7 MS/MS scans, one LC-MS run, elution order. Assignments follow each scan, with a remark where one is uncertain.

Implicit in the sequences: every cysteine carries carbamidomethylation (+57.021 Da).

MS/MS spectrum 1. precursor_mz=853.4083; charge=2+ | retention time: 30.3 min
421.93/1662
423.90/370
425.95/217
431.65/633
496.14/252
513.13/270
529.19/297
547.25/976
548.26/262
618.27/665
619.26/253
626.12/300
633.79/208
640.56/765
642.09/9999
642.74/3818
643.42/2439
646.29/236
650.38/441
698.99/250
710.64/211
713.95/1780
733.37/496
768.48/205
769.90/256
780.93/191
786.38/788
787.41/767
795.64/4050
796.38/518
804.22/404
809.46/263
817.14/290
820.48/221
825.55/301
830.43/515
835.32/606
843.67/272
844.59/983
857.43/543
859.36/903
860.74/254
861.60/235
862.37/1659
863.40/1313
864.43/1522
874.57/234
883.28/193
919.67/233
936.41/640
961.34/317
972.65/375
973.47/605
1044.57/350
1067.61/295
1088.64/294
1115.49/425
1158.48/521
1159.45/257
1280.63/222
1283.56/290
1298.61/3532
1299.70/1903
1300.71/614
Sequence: DYKPSAADAPAAPSESK via the M+1 peak 0.99
Modifications: none | Formula: C73H113N19O28
Peak identities: y5 = 547.25 | y6 = 618.27 | y8 = 786.38 | y9 = 857.43 | y14 = 1298.61 | y15 2+ = 713.95 | y16 2+ = 795.64 | b7 = 733.37 | b12 = 1158.48 | y5-H2O = 529.19 | y14-H2O = 1280.63 | b8-H2O = 830.43 | y5 isotope = 548.26 | y6 isotope = 619.26 | b12 isotope = 1159.45 | y14 isotope = 1299.70

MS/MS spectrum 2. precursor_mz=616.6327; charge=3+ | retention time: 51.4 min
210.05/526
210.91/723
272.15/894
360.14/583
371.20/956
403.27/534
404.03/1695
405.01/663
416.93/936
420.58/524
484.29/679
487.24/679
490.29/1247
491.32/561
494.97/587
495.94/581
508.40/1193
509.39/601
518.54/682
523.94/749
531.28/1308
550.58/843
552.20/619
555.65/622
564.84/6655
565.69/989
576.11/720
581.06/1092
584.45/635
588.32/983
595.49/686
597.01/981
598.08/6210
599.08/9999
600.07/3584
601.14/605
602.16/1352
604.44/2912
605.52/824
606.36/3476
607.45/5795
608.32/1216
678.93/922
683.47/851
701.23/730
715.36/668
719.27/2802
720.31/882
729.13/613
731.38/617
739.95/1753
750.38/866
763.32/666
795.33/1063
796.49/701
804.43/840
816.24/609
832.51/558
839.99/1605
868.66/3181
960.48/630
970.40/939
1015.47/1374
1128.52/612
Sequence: SSLNHDDVFILDTENK via the M+1 peak 0.90
Modifications: none | Formula: C79H123N21O30
Peak identities: y5 = 606.36 | y6 = 719.27 | y7 = 832.51 | y7 2+ = 416.93 | y8 2+ = 490.29 | b8 = 868.66 | b9 = 1015.47 | b9 2+ = 508.40 | b10 = 1128.52 | b10 2+ = 564.84 | b12 2+ = 678.93 | y5-H2O or y10-H2O 2+ = 588.32 | y6 isotope = 720.31

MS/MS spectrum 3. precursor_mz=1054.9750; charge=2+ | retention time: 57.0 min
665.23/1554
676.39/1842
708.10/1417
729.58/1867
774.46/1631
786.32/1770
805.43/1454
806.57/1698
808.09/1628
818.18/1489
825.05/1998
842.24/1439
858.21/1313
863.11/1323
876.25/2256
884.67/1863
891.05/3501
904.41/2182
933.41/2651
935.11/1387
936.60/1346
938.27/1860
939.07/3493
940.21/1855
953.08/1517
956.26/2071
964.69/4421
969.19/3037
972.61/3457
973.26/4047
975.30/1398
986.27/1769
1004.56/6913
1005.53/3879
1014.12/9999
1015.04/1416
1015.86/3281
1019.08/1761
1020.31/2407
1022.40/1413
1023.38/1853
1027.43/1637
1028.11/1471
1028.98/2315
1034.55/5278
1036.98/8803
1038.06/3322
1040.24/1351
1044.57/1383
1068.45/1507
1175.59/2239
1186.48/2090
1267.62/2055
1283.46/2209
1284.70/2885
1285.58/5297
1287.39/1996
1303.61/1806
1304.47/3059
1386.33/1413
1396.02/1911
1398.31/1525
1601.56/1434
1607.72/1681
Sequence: GNWGSSTDEGLAQETDEALK via the M+1 peak 0.70
Peak identities: y6 = 676.39 | y8 = 933.41 | y9 = 1004.56 | y17 2+ = 876.25 | y18 2+ = 969.19 | b12 = 1175.59 | b13-H2O = 1285.58 | y7 or b8 = 805.43 | y12 or b13 = 1303.61 | y9 isotope = 1005.53

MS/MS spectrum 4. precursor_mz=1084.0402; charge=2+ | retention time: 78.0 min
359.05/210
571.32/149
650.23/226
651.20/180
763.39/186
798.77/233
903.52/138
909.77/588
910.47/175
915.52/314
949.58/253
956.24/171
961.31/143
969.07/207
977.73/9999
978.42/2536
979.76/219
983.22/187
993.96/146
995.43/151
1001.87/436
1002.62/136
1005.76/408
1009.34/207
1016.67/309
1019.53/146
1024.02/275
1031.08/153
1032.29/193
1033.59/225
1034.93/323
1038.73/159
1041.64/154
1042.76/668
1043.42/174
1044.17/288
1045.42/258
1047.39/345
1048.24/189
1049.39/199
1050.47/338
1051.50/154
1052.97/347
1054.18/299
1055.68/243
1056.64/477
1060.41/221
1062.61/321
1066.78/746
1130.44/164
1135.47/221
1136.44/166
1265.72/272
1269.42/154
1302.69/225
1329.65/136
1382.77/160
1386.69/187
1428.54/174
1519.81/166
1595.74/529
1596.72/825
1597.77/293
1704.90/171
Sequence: LVPFNPAYEDASVLWTESK via the M+1 peak 0.60
Peak identities: y8 = 949.58 | y10 = 1135.47 | y14 = 1595.74 | y17 2+ = 977.73 | y10 isotope = 1136.44

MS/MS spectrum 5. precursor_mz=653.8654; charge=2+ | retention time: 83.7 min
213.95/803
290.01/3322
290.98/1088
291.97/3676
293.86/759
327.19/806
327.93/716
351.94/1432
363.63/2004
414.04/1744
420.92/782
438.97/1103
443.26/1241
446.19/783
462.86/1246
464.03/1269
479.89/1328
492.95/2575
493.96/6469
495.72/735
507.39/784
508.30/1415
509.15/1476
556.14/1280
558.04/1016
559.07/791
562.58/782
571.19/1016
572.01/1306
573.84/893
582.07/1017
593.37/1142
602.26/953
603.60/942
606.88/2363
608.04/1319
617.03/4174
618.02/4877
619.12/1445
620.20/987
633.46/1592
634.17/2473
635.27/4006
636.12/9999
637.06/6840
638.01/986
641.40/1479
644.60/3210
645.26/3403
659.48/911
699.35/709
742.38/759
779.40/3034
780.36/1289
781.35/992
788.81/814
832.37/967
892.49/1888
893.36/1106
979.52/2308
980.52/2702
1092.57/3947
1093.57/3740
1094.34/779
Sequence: NVLSLWFEGLK via the M+1 peak 0.80
Peak identities: y4 = 446.19 | y5 = 593.37 | y6 = 779.40 | y7 = 892.49 | y8 = 979.52 | y9 = 1092.57 | b3 = 327.19 | precursor-H2O 2+ = 644.60 | precursor-NH3 2+ = 645.26 | y6 isotope = 780.36 | y7 isotope = 893.36

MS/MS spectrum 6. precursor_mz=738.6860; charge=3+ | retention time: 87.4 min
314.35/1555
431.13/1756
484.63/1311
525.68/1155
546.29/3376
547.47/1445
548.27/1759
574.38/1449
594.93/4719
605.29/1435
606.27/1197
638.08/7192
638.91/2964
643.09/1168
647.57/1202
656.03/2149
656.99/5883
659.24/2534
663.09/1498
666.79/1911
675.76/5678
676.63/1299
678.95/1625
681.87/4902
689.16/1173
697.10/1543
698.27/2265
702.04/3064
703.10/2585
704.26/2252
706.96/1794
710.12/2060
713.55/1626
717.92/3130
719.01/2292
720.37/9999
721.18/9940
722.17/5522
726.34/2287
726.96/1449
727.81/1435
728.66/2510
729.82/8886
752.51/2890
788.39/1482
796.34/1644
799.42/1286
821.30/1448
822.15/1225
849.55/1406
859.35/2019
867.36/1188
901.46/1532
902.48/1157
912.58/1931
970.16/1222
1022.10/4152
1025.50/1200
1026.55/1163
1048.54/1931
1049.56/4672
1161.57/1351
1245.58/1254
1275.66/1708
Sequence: AVPDVLDPAFYGFSESDLDR via the M+1 peak 0.55
Peak identities: y5 = 605.29 | y7 = 821.30 | y13 2+ = 752.51 | y18 2+ = 1022.10 | b12 = 1245.58 | b13 2+ = 697.10 | y10 2+ or b11 2+ = 594.93 | y9 or b10 = 1025.50

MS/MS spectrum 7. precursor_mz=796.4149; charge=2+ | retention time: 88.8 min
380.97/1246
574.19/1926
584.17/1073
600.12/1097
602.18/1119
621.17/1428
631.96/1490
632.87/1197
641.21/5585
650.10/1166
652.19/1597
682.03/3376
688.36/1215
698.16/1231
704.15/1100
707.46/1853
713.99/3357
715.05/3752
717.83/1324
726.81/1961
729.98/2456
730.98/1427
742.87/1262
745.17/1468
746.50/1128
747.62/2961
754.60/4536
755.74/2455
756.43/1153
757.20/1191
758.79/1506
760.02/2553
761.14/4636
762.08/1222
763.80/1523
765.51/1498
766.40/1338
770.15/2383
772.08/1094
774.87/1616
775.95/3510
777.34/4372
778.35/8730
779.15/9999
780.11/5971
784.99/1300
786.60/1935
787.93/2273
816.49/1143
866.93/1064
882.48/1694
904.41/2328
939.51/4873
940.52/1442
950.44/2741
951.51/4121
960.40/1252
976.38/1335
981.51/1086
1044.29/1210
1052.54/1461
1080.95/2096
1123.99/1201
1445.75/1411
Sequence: DLYFLGQLPYFSK via the M+1 peak 0.99
Modifications: none | Formula: C79H111N15O20
Peak identities: y3 = 380.97 | y5 = 641.21 | y6 = 754.60 | y7 = 882.48 | y8 = 939.51 | y9 = 1052.54 | y11 2+ = 682.03 | b5 = 652.19 | b8 = 950.44 | y6 isotope = 755.74 | y8 isotope = 940.52

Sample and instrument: Protein digestion was performed with trypsin. Fragmentation method: CID. MS2 resolution: low (0.5 m/z tolerance).